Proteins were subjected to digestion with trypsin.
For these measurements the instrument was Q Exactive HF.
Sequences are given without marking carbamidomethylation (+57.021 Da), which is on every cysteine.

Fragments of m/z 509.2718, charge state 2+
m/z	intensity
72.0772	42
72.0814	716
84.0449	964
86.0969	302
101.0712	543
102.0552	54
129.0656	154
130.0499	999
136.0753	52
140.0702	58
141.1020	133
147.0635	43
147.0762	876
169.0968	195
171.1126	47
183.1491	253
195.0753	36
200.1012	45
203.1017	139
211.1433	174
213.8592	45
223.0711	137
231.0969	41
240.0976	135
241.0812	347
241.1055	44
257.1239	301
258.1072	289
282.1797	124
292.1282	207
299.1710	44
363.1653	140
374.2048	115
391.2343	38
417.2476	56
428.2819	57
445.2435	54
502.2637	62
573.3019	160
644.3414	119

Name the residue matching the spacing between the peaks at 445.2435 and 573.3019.
The spacing of 128.0584 matches glutamine (Q), whose residue mass is 128.0586.

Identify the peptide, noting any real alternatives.
  APIYQAVQQ, very strong

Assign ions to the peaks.
V immonium (72.0814), Q-NH3 immonium (84.0449), L/I immonium (86.0969), Q immonium (101.0712), y1-H2O (129.0656), y1-NH3 (130.0499), Y immonium (136.0753), a2 (141.1020), y1 (147.0762), b2 (169.0968), internal AV (171.1126), internal PI-CO (183.1491), internal QA (200.1012), internal PI (211.1433), y2-H2O (257.1239), y2-NH3 (258.1072), b3 (282.1797), internal YQ (292.1282), internal QAV (299.1710), internal YQA (363.1653), y3 (374.2048), a4 (417.2476), b4 (445.2435), internal PIYQ (502.2637), b5 (573.3019), b6 (644.3414)

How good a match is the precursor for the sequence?
The computed m/z is 509.2718; the error is therefore 0.0 ppm.

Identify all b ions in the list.
b2, b3, b4, b5 and b6.

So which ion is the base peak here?
Ion y1-NH3 is the peak at m/z 130.0499: the last residue (Q), charge 1+ after loss of ammonia.

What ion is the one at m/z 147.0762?
The signal at m/z 147.0762 is annotated y1: the last residue (Q), charge 1+.